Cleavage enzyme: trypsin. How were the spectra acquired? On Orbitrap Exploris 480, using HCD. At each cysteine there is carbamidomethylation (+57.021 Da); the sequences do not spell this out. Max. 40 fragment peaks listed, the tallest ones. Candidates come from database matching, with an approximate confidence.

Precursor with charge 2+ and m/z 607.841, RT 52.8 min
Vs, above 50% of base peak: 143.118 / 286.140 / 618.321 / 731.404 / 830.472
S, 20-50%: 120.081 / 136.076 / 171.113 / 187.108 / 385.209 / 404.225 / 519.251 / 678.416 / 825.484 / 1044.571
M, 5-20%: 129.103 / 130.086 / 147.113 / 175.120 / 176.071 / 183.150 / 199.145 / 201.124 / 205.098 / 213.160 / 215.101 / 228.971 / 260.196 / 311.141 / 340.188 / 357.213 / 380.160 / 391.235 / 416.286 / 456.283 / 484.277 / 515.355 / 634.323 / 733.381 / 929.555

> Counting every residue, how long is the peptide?
12 residues.

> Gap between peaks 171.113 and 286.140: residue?
For a gap of 115.027, the match is aspartate (D), with residue mass 115.027.

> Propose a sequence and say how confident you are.
GIDVVLVDTAGR, 99%

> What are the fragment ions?
175.120: y1
404.225: y4
519.251: y5
618.321: y6
731.404: y7
830.472: y8
1044.571: y10
171.113: b2
286.140: b3
385.209: b4
484.277: b5
678.416: b7-18
143.118: a2
357.213: a4
456.283: a5
187.108: int. DV-28
199.145: int. VV
213.160: int. VL
215.101: int. DV

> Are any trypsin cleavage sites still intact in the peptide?
It has none.

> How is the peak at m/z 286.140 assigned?
That peak, m/z 286.140, is b3: the first 3 residues (GID), charge 1+.

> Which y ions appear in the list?
y1, y4, y5, y6, y7, y8 and y10.